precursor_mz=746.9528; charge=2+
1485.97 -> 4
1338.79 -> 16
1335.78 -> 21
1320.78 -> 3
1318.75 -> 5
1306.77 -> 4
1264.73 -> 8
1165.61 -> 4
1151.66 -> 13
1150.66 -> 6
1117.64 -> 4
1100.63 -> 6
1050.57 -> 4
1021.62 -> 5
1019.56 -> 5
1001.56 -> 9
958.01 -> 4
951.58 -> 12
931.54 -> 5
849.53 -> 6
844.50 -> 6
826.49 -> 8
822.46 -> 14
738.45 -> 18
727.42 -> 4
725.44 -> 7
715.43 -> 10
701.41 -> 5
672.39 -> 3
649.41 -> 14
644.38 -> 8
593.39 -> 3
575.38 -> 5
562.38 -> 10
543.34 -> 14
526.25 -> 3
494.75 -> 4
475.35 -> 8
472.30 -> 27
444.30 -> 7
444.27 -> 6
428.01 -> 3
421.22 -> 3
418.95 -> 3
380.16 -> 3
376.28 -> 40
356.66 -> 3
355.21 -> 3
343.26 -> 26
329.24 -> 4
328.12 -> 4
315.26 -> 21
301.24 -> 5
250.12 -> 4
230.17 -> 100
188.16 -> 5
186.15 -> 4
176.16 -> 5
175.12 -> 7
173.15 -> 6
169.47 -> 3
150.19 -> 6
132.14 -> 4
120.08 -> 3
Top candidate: (+229.16)-LEATTVSSVK(+229.16) [firm]
Calculated mass: 1491.8914 Da | Matched intensity: 54% | Bonds covered: 8 of 9 | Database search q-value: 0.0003 | Measured neutral mass: 1491.891 Da | Order not fixed by the main ion series: T5-V6
Ion assignments: tag ion = 230.17; a1 = 315.26; b1 = 343.26; y1 = 376.28; a2 = 444.30; b2 = 472.30; y2 = 475.35; b3 = 543.34; y3 = 562.38; b4 = 644.38; y4 = 649.41; b5-H2O = 727.42; b6-H2O = 826.49; b6 = 844.50; y6 = 849.53; b7 = 931.54; y8 = 1021.62; b9 = 1117.64; y9 = 1150.66

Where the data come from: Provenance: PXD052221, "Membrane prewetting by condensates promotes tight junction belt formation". Sampled organism(s): Canis lupus familiaris. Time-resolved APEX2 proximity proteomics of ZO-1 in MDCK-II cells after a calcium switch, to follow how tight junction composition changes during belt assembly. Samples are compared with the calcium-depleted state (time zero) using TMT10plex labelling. Conditions of this sample: strain: MDCK-II. Enzyme used for proteolysis: trypsin. The instrument used was Orbitrap Fusion Lumos.